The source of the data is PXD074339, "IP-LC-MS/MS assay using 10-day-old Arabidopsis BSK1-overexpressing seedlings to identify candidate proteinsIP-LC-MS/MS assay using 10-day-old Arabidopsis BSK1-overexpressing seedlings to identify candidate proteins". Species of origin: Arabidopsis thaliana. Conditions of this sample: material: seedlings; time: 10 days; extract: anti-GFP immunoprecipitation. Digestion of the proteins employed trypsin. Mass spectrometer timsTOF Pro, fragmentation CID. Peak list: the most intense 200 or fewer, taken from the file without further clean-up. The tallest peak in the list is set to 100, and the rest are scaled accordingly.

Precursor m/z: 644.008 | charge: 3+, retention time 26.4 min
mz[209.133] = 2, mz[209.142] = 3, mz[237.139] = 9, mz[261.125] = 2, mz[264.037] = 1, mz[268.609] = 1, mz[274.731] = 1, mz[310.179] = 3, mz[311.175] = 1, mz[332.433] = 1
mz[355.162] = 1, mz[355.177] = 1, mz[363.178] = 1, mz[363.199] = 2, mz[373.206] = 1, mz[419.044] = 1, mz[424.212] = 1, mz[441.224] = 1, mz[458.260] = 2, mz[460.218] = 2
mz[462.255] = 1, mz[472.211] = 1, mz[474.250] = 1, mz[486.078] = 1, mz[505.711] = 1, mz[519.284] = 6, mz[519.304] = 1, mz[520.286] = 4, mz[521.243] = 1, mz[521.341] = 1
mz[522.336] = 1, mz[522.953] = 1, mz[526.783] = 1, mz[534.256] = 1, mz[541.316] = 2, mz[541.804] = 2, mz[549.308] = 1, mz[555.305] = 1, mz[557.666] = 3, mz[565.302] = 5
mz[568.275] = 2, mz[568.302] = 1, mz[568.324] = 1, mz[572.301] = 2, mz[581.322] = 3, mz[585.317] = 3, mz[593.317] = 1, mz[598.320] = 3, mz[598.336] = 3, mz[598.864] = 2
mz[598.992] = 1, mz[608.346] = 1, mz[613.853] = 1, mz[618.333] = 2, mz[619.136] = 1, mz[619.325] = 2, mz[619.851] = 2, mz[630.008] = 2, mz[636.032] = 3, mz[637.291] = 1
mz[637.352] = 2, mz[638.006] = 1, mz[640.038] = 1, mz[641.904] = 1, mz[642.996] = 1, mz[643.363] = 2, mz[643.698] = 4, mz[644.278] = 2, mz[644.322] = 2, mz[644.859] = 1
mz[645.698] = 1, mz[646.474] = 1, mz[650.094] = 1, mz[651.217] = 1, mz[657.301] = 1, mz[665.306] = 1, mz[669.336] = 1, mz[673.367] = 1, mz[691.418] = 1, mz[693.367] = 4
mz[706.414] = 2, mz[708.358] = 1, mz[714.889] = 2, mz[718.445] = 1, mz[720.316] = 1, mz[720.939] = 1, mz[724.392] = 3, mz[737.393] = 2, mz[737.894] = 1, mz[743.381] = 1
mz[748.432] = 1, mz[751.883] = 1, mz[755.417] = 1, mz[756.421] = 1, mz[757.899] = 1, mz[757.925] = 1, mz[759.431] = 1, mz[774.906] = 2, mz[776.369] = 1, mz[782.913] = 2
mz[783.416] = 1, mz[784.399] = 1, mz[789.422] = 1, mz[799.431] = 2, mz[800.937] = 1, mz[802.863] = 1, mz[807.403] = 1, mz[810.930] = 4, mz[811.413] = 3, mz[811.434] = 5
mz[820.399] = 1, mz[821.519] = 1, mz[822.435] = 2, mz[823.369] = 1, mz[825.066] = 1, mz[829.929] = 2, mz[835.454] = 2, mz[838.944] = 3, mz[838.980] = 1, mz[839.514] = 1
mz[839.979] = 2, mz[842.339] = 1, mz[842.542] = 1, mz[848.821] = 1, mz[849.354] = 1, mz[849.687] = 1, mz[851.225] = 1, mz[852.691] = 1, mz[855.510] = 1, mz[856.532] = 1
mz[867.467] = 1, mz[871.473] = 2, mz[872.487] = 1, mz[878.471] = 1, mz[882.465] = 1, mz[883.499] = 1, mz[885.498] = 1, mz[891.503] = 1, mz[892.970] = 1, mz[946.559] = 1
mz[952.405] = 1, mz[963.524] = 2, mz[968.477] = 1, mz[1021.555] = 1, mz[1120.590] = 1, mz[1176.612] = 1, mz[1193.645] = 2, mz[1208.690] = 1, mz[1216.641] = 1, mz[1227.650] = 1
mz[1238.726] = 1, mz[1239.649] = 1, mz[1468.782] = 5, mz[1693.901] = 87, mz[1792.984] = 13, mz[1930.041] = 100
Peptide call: HVPQHRPGPLPEQFYK
ID confidence: high
Close rivals: nothing close
Modified residues: none; From protein: Probable NADH dehydrogenase [ubiquinone] 1 alpha subcomplex subunit 5, mitochondrial (At5g52840, Q9FLX7); Protein's organism: Arabidopsis thaliana; Stretches of unproven order: P3-Q4, H5-R6, P7-G8, P9-L10, P11-E12, Y15-K16
Peak identities:
| m/z | ion |
|---|---|
| 310.179 | y2 |
| 585.317 | y4 |
| 811.413 | y6 |
| 1021.555 | y8 |
| 1468.782 | y12 |
| 1693.901 | y14 |
| 565.302 | y14 3+ |
| 1792.984 | y15 |
| 237.139 | b2 |
| 462.255 | b4 |
| 755.417 | b6 |
| 673.367 | b12 2+ |
| 737.393 | b13 2+ |
| 810.930 | b14 2+ |
| 568.275 | y4-NH3 |
| 838.944 | y14-NH3 2+ |
| 835.454 | b7-NH3 |
| 209.142 | a2 |
| 638.006 | precursor-H2O 3+ |
| 1930.041 | precursor |
| 519.284 | int(PQHR) |
| 665.306 | int(PEQFY) |
| 520.286 | int(PQHR) 13C |
| 737.894 | b13 2+ 13C |
| 811.434 | b14 2+ 13C |